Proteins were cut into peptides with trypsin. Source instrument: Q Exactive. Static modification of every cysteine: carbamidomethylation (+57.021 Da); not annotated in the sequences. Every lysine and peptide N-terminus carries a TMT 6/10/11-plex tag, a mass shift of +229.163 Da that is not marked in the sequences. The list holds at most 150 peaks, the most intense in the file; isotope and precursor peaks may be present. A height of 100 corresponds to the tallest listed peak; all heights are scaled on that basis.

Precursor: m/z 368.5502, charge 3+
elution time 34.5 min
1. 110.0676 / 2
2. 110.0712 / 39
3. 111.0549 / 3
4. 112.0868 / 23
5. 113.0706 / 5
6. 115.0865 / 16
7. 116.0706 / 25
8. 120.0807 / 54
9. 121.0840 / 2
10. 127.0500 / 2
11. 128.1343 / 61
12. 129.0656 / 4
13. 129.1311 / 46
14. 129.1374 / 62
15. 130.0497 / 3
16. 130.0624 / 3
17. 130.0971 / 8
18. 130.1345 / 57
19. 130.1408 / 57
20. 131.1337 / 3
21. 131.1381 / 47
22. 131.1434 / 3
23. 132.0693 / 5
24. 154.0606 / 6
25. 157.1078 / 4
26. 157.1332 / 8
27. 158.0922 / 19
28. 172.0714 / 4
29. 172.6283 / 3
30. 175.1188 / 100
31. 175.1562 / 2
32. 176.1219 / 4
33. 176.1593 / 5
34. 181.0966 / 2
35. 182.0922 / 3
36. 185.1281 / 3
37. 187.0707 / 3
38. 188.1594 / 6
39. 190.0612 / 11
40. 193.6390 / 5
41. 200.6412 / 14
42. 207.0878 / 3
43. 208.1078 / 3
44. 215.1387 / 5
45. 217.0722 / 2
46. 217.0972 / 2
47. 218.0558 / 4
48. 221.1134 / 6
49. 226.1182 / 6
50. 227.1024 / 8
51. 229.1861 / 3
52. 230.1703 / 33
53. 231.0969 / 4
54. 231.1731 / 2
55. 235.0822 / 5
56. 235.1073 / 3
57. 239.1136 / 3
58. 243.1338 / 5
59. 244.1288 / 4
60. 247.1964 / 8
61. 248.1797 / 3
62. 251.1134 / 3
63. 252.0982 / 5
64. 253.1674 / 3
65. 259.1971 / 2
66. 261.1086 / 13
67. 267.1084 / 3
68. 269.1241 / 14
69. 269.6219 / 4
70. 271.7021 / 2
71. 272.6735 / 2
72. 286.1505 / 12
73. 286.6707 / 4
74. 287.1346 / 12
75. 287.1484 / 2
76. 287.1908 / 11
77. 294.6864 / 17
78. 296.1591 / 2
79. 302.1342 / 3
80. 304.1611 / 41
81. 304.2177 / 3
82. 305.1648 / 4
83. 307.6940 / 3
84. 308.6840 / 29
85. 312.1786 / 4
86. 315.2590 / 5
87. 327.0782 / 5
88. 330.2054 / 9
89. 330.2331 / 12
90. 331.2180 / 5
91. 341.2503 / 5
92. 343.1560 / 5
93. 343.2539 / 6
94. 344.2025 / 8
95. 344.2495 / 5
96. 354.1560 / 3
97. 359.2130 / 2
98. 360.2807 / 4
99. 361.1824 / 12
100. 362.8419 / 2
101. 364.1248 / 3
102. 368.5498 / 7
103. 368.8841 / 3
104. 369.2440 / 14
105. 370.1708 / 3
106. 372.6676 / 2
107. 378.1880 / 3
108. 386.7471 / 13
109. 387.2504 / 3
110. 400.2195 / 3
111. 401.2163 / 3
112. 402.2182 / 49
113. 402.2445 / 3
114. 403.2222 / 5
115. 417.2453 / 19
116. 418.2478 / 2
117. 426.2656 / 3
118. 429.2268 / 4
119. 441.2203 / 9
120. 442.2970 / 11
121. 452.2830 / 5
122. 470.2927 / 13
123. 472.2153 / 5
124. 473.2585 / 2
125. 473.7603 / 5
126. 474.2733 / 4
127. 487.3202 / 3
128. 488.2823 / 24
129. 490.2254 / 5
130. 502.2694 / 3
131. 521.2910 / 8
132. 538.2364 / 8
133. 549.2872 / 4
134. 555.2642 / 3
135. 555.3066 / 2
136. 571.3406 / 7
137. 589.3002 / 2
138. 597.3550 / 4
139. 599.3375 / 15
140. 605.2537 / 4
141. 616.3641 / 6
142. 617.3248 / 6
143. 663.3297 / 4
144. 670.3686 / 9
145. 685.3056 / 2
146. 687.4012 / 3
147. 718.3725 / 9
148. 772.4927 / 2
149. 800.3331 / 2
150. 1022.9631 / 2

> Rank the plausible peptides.
RTEALER
Match confidence: 85%
Close rivals: RTEAIER - 10%
I/L variants: identical fragment masses.

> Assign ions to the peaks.
112.0868 [Imm-R-NH3]; 128.1343 [reporter ion]; 129.1311 [reporter ion]; 129.1374 [reporter ion]; 130.1345 [reporter ion]; 130.1408 [reporter ion]; 131.1337 [reporter ion]; 131.1381 [reporter ion]; 131.1434 [reporter ion]; 157.1078 [y1-H2O]; 158.0922 [y1-NH3]; 175.1188 [y1]; 176.1219 [y1 isotope]; 193.6390 [b1 2+]; 230.1703 [intact tag]; 231.1731 [intact tag isotope]; 286.1505 [y2-H2O]; 287.1346 [y2-NH3]; 302.1342 [int. TEA]; 304.1611 [y2]; 305.1648 [y2 isotope]; 308.6840 [b3 2+]; 344.2025 [b4 2+]; 368.5498 [prec 3+]; 368.8841 [prec 3+ isotope]; 400.2195 [y3-NH3]; 417.2453 [y3]; 418.2478 [y3 isotope]; 470.2927 [b2-NH3]; 487.3202 [b2]; 488.2823 [y4]; 599.3375 [b3-NH3]; 616.3641 [b3]; 617.3248 [y5]; 670.3686 [b4-NH3]; 687.4012 [b4]; 718.3725 [y6]
Likely also present: GDFNHER/3 at m/z 368.52, with 402.2182 [b2]; 441.2203 [y3]; 549.2872 [b3]; 555.2642 [y4]; 663.3297 [b4]